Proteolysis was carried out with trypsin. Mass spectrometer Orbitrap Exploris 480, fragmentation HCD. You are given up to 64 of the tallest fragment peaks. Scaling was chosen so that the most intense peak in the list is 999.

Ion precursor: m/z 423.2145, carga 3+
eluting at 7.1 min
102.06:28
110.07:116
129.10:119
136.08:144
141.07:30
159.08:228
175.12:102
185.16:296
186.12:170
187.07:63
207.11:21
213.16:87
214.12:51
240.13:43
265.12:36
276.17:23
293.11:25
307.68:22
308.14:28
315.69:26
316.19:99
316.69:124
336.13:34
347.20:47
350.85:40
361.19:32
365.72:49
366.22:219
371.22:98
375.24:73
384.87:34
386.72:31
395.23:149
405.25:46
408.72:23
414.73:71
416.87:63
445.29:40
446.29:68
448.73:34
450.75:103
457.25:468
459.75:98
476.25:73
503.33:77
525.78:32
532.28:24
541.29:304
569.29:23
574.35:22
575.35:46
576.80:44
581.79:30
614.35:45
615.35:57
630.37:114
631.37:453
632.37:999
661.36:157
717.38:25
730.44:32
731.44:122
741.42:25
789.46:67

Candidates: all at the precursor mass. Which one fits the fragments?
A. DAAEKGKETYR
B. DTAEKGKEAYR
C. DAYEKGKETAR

C: DAYEKGKETAR. Ion types: b and y; matched: 4 for A, 2 for B and 10 for C.

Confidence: secure, 99%
Fragment assignments: E immonium = 102.06, Y immonium = 136.08, a_2 = 159.08, y_1 = 175.12, b_2 = 187.07, y_3 = 347.20, y_9^3 = 361.19, y_10^3 = 384.87, y_7-NH3^2 = 386.72, y_7^2 = 395.23, y_8-H2O^2 = 450.75, y_8^2 = 459.75, y_4 = 476.25, y_9-H2O^2 = 532.28, y_9^2 = 541.29, y_10^2 = 576.80, y_6 = 661.36, y_7 = 789.46